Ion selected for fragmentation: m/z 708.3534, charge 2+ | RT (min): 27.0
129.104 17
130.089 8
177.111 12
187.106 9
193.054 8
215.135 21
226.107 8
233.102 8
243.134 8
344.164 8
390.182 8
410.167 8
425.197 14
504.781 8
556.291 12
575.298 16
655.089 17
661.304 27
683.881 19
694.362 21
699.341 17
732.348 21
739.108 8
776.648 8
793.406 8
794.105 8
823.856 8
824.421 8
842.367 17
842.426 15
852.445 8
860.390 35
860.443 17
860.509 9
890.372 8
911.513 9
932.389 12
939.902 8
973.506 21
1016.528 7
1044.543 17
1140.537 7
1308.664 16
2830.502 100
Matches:
#1 ELEALQAEDLER: 99%
Chemical formula: C59H98N16O24; Monoisotopic mass: 1414.6940 Da; Precursor error: -1.2 ppm; Bonds covered: 6 of 11
Assignments:
y5: 661.304
y6: 732.348
y8: 973.506
y9: 1044.543
b2: 243.134
b5: 556.291
b4-H2O: 425.197
a2: 215.135
prec-H2O++: 699.341

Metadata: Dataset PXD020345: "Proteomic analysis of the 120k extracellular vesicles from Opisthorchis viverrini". Sample organism: Opisthorchis viverrini. The study characterises the proteome of purified 120k extracellular vesicles secreted by adult Opisthorchis viverrini liver flukes. The vesicles were split by sequential extraction into surface peptides released by trypsin shaving, intravesicular cargo proteins and membrane proteins. Cargo and membrane proteins were each run on a gel and cut into five slices. Experimental condition: material: 120k extracellular vesicles from adult worm excretory/secretory products; medium: RPMI 1640 with 1% glucose; extract: surface peptides (trypsin shaving). Digestion protease: trypsin. Instrument for these spectra: TripleTOF 6600.